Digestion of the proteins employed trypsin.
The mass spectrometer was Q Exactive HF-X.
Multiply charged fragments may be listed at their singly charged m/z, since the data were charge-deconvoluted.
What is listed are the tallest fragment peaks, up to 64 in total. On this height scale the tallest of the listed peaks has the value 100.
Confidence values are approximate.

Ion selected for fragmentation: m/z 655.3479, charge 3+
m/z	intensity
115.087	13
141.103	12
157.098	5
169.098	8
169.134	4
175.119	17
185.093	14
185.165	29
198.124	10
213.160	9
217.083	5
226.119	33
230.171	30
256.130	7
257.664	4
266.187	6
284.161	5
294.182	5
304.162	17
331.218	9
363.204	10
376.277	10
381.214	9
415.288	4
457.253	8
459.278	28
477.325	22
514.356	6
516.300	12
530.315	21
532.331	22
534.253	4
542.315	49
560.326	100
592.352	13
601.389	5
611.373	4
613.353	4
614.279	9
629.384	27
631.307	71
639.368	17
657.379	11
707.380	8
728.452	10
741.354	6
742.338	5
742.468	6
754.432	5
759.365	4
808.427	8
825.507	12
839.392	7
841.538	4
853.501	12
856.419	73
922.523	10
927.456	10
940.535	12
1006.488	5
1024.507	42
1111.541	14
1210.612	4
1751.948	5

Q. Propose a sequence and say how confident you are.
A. [TMT6plex]-TQTPPVSPAPQPTEER
Est. probability: 99%

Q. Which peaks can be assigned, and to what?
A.
m/z 175.119: y1
m/z 304.162: y2
m/z 534.253: y4
m/z 631.307: y5
m/z 759.365: y6
m/z 856.419: y7
m/z 927.456: y8
m/z 1024.507: y9
m/z 1111.541: y10
m/z 1210.612: y11
m/z 331.218: b1
m/z 459.278: b2
m/z 560.326: b3
m/z 657.379: b4
m/z 754.432: b5
m/z 853.501: b6
m/z 940.535: b7
m/z 614.279: y5-17
m/z 741.354: y6-18
m/z 742.338: y6-17
m/z 839.392: y7-17
m/z 542.315: b3-18
m/z 639.368: b4-18
m/z 922.523: b7-18
m/z 532.331: a3
m/z 629.384: a4
m/z 825.507: a6
m/z 141.103: internal PA-28
m/z 157.098: internal SP-28
m/z 169.098: internal PA
m/z 185.093: internal SP
m/z 198.124: internal PQ-28
m/z 226.119: internal PQ
m/z 256.130: internal SPA
m/z 284.161: internal PVS
m/z 294.182: internal PPV
m/z 381.214: internal PPVS
m/z 230.171: tag ion

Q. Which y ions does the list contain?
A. y1, y2, y4, y5, y6, y7, y8, y9, y10 and y11.